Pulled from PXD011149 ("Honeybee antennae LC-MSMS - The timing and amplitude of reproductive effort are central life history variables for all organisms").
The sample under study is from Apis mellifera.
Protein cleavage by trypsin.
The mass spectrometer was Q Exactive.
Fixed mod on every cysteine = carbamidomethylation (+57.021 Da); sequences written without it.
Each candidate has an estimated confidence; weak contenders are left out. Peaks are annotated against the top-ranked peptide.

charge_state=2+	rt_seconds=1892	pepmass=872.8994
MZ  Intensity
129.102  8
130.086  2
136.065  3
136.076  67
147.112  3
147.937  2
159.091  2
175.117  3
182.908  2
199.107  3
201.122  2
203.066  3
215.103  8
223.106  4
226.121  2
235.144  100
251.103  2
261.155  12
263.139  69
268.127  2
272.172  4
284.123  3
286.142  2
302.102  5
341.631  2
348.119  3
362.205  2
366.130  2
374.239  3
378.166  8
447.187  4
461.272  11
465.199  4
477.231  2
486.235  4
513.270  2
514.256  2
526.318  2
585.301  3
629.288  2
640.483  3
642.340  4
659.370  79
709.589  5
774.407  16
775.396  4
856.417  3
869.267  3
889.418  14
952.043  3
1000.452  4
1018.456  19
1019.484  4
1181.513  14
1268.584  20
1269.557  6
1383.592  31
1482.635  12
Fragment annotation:
- 147.112: y1
- 261.155: y2
- 374.239: y3
- 461.272: y4
- 659.370: y6
- 774.407: y7
- 889.418: y8
- 1018.456: y9
- 1181.513: y10
- 1268.584: y11
- 1383.592: y12
- 1482.635: y13
- 263.139: b2
- 362.205: b3
- 477.231: b4
- 129.102: y1-18
- 130.086: y1-17
- 642.340: y6-17
- 1000.452: y9-18
- 235.144: a2
- 199.107: int PT
- 201.122: int SL
- 203.066: int DS
- 215.103: int VD
- 223.106: int SY-28
- 251.103: int SY
- 348.119: int DSY-18
- 366.130: int DSY
- 378.166: int YVD
- 465.199: int YVDS
- 136.076: imm Y
Best candidate: VYVDSYEDDPTSLNK
Estimated confidence: 0.99
Monoisotopic mass: 1743.7839 Da
Cleavages seen: 12 of 14
Protein: phosphoglucomutase (alpha-D-glucose-1,6-bisphosphate-dependent) (411897, A0A7M7TF99)
Neutral mass: 1743.784 Da